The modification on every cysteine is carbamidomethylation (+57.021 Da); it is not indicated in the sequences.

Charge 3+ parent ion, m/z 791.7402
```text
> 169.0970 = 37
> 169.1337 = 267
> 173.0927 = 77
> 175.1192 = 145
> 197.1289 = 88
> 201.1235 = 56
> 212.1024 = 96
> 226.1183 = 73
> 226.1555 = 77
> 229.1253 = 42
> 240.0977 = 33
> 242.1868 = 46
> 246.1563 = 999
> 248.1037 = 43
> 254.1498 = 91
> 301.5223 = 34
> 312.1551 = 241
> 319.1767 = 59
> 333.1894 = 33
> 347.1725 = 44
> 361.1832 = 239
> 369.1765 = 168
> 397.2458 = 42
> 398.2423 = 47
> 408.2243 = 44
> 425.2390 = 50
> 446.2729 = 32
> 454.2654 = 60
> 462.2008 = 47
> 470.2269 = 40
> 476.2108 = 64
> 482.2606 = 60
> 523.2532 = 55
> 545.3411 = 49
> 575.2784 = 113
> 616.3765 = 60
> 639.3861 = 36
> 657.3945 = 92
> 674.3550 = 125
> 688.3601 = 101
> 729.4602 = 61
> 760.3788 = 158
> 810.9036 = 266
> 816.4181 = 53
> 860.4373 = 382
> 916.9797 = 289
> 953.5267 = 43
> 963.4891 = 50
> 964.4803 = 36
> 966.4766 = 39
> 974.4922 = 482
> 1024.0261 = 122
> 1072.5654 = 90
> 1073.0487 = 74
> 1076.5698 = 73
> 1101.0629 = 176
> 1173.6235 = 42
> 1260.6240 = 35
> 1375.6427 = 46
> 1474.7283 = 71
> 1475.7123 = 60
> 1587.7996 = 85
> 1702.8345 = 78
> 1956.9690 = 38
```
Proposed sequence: ATGPVDIVTGDRDLFQLVDDAR
Confidence in the match: 0.99
Mods: none
Chemical formula: C102H165N29O36
Precursor mass error: +0.7 ppm
Share of listed intensity explained: 74%
Bond coverage: 17 of 21
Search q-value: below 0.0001
Protein match: 5'-3' exonuclease (OGH68_06780, A0ABY6II49)
Protein positions: 129-150
Species: Streptomyces peucetius
Peaks accounted for:
| m/z | ion |
|---|---|
| 169.1337 | internal PV-CO |
| 173.0927 | b2 |
| 175.1192 | y1 |
| 197.1289 | internal PV |
| 201.1235 | internal VT |
| 212.1024 | b3-H2O |
| 246.1563 | y2 |
| 254.1498 | internal GPV |
| 312.1551 | internal PVD |
| 361.1832 | y3 |
| 369.1765 | internal GPVD |
| 408.2243 | b5-H2O |
| 425.2390 | internal PVDI |
| 476.2108 | y4 |
| 523.2532 | b6-H2O |
| 575.2784 | y5 |
| 674.3550 | y11^2 |
| 688.3601 | y6 |
| 760.3788 | y13^2 |
| 810.9036 | y14^2 |
| 816.4181 | y7 |
| 860.4373 | y15^2 |
| 916.9797 | y16^2 |
| 963.4891 | y8 |
| 974.4922 | y17^2 |
| 1024.0261 | y18^2 |
| 1076.5698 | y9 |
| 1101.0629 | y20^2 |
| 1702.8345 | y15-NH3 |

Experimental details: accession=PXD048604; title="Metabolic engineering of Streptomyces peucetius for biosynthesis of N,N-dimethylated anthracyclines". Organism: Streptomyces peucetius subsp. caesius. Proteolysis was carried out with trypsin. Peptides were fragmented with HCD and the spectra were recorded on Q Exactive HF.